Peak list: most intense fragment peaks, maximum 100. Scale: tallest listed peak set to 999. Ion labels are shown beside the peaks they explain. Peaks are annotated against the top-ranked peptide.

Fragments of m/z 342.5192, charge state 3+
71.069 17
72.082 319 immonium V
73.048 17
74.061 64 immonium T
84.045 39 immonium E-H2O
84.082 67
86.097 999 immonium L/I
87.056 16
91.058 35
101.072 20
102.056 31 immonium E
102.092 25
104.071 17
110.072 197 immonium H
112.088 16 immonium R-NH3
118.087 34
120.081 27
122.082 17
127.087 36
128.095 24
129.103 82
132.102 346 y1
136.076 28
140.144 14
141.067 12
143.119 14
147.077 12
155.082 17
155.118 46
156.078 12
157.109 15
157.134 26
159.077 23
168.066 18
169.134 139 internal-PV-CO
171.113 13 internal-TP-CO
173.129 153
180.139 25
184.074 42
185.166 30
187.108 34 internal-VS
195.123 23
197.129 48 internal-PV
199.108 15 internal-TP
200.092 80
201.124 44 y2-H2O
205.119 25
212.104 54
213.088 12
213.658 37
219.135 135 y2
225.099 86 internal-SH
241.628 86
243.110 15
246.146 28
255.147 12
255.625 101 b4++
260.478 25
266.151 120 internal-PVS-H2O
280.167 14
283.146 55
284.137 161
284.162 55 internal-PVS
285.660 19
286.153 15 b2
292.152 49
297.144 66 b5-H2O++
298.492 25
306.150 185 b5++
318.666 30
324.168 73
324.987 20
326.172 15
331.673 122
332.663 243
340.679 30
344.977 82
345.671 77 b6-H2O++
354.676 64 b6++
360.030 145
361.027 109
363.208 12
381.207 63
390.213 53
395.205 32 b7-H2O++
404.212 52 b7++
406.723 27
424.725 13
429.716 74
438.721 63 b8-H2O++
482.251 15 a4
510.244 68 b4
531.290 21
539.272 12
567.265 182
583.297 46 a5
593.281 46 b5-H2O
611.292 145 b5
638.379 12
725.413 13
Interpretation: RESHTPVSI
Confidence in the match: very strong, 99%
Mods: none
Elemental formula: C43H72N14O15
Calculated monoisotopic mass: 1024.5302 Da
Precursor error: +5.5 ppm
Bonds covered: 6 of 8
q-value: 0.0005
Source protein: Nucleosome-remodeling factor subunit BPTF (BPTF, Q12830)
Observed mass: 1024.536 Da

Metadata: This one is from Homo sapiens. Conditions of this sample: strain: HAP1; material: cultured cells; extract: HLA class I immunopeptides (W6/32 immunoprecipitation). The samples were not digested with a protease. Setup: Q Exactive HF, HCD.